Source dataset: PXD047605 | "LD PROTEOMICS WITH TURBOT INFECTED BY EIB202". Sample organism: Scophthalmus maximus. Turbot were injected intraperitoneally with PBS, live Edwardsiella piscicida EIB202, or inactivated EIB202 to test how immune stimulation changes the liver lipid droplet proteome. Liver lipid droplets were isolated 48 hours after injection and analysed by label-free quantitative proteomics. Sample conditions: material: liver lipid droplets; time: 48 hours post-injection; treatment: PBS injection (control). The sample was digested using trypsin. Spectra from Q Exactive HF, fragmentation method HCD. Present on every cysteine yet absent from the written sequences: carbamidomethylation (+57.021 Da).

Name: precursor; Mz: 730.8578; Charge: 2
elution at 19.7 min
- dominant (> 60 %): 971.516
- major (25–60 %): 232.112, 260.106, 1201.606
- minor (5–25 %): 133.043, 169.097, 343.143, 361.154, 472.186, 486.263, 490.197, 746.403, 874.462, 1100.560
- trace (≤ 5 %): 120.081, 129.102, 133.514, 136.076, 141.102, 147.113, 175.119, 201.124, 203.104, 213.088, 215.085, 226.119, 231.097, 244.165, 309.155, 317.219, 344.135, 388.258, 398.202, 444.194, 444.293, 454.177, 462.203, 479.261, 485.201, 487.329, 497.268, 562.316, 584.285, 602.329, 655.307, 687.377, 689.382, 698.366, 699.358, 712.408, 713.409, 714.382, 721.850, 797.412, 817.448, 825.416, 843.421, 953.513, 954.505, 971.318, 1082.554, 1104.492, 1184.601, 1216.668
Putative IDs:
1) CVTEPGAGSDVAGLK (99%)
Modified residues: only the fixed ones; Calculated mass: 1459.6977 Da; Precursor error: +2.3 ppm; Matched intensity: 81%; Cleavages seen: 11 of 14; Measured neutral mass: 1459.701 Da
What each peak is: 129.102 (y1-H2O+); 133.043 (a1+); 147.113 (y1+); 201.124 (int VT); 203.104 (int TE-CO); 213.088 (int TE-H2O); 226.119 (int PGA); 231.097 (int TE); 232.112 (a2+); 260.106 (b2+); 317.219 (y3+); 343.143 (b3-H2O+); 361.154 (b3+); 388.258 (y4+); 462.203 (a4+); 472.186 (b4-H2O+); 485.201 (int PGAGSD); 486.263 (y11++); 487.329 (y5+); 490.197 (b4+); 689.382 (y7+); 721.850 (precursor-H2O++); 746.403 (y8+); 817.448 (y9+); 874.462 (y10+); 953.513 (y11-H2O+); 971.516 (y11+); 1082.554 (y12-H2O+); 1100.560 (y12+); 1201.606 (y13+)